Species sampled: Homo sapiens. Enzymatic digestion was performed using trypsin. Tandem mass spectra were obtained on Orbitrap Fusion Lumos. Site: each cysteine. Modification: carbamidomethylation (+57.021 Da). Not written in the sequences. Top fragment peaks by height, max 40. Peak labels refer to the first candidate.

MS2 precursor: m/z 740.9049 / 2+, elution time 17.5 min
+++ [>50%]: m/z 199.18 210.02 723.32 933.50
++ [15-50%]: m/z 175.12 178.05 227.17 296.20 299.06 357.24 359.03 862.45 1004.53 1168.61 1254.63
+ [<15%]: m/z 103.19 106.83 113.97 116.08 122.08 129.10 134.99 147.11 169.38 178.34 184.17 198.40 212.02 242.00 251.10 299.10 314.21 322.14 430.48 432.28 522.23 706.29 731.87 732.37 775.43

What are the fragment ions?
| m/z | ion |
|---|---|
| 147.11 | y1 +K |
| 432.28 | y4 +ATL |
| 775.43 | y7 +SQQ |
| 862.45 | y8 +S |
| 933.50 | y9 +A |
| 1004.53 | y10 +A |
| 1254.63 | y12 +SY |
| 227.17 | b2 +IL |
| 314.21 | b3 +S |
| 129.10 | y1-H2O |
| 296.20 | b3-H2O |
| 199.18 | a2 |
| 322.14 | int. SYA |

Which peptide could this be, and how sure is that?
ILSYAASSQQATLK - very high, 99%